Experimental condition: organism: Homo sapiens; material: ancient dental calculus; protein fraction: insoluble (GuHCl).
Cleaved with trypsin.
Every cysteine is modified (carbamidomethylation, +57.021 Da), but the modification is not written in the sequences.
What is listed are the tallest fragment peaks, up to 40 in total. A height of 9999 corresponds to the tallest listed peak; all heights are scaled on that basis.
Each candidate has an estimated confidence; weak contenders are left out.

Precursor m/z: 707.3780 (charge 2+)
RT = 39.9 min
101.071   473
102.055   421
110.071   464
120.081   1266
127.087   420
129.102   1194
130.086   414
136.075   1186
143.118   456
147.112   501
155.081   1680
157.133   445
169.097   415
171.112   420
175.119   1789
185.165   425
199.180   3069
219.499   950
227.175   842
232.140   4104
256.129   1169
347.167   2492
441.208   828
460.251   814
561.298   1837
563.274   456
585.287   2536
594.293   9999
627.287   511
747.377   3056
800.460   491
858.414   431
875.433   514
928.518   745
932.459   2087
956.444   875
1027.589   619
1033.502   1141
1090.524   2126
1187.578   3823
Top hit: LIPGTGQWTLN[+0.9840]GR (prob. 99%)
Modified residues: deamidation on N11
Elemental formula: C63H100N18O19
Calculated mass: 1412.7412 Da
Precursor mass error: +0.2 ppm
Matched intensity: 80%
Measured neutral mass: 1412.741 Da
Residues the ladder does not order: none
Peak labels: y1 = 175.12; y2 = 232.14; y3 = 347.17; y4 = 460.25; y5 = 561.30; y6 = 747.38; y7 = 875.43; y8 = 932.46; y9 = 1033.50; y10 = 1090.52; y11 = 1187.58; y11²⁺ = 594.29; b2 = 227.18; y7-NH3 = 858.41; y11-H2O²⁺ = 585.29; a2 = 199.18; internal PG-CO = 127.09; internal PG = 155.08; internal PGT = 256.13; internal PGTGQ = 441.21; internal PGTGQW = 627.29; immonium Q = 101.07